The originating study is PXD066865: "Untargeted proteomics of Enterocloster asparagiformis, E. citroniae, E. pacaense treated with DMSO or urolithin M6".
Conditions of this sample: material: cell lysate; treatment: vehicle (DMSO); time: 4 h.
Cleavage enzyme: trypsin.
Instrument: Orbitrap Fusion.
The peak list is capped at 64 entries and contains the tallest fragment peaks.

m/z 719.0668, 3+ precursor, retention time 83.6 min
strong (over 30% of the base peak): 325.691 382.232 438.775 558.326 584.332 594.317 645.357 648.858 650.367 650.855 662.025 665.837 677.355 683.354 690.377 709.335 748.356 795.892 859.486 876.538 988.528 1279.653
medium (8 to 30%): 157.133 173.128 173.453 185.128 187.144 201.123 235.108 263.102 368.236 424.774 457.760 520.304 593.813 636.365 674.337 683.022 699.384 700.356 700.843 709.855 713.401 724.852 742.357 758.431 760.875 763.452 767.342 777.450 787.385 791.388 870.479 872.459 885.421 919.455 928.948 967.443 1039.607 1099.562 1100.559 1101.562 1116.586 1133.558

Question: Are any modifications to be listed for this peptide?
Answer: No reportable modification.

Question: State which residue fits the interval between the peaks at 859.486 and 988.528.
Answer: Between the peaks lies a gap of 129.042, matching glutamate (E), for which the residue mass is 129.043.

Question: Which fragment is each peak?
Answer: 558.326 y6; 645.357 y7; 758.431 y8; 859.486 y9; 988.528 y10; 1116.586 y11; 1279.653 y12; 872.459 y16 2+; 650.367 b6; 325.691 b6 2+; 763.452 b7; 382.232 b7 2+; 876.538 b8; 438.775 b8 2+; 1039.607 b9; 520.304 b9 2+; 584.332 b10 2+; 648.858 b11 2+; 699.384 b12 2+; 1099.562 y11-NH3; 690.377 b12-H2O 2+; 713.401 precursor-NH3 3+; 173.128 int VT-CO; 201.123 int VT; 1100.559 y11-NH3 isotope; 1101.562 y11-NH3 2nd isotope

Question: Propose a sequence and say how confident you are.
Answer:
* GRVVTHLLYQETISPSGGIK (confidence 0.99)

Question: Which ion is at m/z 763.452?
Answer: m/z 763.452 is b7: the first 7 residues (GRVVTHL), charge 1+.